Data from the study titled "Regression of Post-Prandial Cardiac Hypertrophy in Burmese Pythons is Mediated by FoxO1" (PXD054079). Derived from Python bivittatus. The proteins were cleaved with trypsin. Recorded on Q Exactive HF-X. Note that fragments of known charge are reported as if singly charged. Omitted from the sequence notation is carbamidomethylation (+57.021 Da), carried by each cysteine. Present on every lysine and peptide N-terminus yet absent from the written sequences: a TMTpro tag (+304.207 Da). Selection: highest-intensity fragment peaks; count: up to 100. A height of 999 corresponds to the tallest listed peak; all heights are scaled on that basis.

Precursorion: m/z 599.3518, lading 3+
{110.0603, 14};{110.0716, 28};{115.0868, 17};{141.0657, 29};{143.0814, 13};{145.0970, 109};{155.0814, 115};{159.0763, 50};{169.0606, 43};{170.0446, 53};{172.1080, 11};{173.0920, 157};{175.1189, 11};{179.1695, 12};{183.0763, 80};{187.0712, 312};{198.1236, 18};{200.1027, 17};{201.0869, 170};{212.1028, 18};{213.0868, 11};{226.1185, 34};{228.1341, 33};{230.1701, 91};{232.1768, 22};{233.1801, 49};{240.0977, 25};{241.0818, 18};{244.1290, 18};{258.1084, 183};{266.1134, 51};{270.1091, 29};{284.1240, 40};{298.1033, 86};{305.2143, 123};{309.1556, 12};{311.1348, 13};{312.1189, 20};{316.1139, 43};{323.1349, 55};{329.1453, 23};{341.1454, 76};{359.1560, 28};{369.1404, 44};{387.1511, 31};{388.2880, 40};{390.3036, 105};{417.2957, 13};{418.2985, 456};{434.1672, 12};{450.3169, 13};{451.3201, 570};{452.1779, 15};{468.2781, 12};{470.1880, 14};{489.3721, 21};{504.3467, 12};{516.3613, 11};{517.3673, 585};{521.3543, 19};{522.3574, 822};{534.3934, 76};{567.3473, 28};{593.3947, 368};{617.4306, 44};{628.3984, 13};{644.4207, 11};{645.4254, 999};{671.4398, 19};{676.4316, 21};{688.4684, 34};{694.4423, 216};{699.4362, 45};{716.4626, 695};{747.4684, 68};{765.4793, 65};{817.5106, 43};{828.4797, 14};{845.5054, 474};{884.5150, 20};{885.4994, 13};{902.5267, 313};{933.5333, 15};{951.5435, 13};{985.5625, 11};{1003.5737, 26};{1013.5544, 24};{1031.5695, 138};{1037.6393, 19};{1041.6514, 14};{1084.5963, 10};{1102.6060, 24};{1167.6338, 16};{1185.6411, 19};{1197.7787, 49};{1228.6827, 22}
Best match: IVQAEGEATAAK [firm]
PTMs: only the fixed ones; Molecular formula: C66[13C]14H136N16[15N]4O25; Theoretical neutral mass: 1795.0337 Da; Matched intensity: 88%; Bonds covered: 11 of 11; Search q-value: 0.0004; Protein match: Prohibitin (PHB2, A0A9F2QA07); Taxon: Python bivittatus; Precursor neutral mass: 1795.034 Da; Stretches of unproven order: none
Interpreted peaks: 451.3201 = y1, 522.3574 = y2, 593.3947 = y3, 694.4423 = y4, 765.4793 = y5, 951.5435 = y7, 418.2985 = b1, 517.3673 = b2, 645.4254 = b3, 716.4626 = b4, 845.5054 = b5, 902.5267 = b6, 1031.5695 = b7, 1102.6060 = b8, 504.3467 = y2-H2O, 676.4316 = y4-H2O, 747.4684 = y5-H2O, 933.5333 = y7-H2O, 628.3984 = b3-NH3, 699.4362 = b4-NH3, 828.4797 = b5-NH3, 884.5150 = b6-H2O, 885.4994 = b6-NH3, 1013.5544 = b7-H2O, 1084.5963 = b8-H2O, 1185.6411 = b9-H2O, 390.3036 = a1, 489.3721 = a2, 617.4306 = a3, 688.4684 = a4, 817.5106 = a5, 1003.5737 = a7, 115.0868 = internal AA-CO, 143.0814 = internal AA, 145.0970 = internal AT-CO, 155.0814 = internal AT-H2O, 159.0763 = internal EG-CO, 169.0606 = internal EG-H2O, 172.1080 = internal QA-CO, 173.0920 = internal AT, 183.0763 = internal AE-H2O, 187.0712 = internal EG, 200.1027 = internal QA, 201.0869 = internal AE, 226.1185 = internal ATA-H2O, 228.1341 = internal VQ, 240.0977 = internal AEG-H2O, 244.1290 = internal ATA, 258.1084 = internal AEG, 298.1033 = internal EGE-H2O, 311.1348 = internal QAE-H2O, 316.1139 = internal EGE, 329.1453 = internal QAE, 359.1560 = internal GEAT, 387.1511 = internal AEGE, 305.2143 = whole tag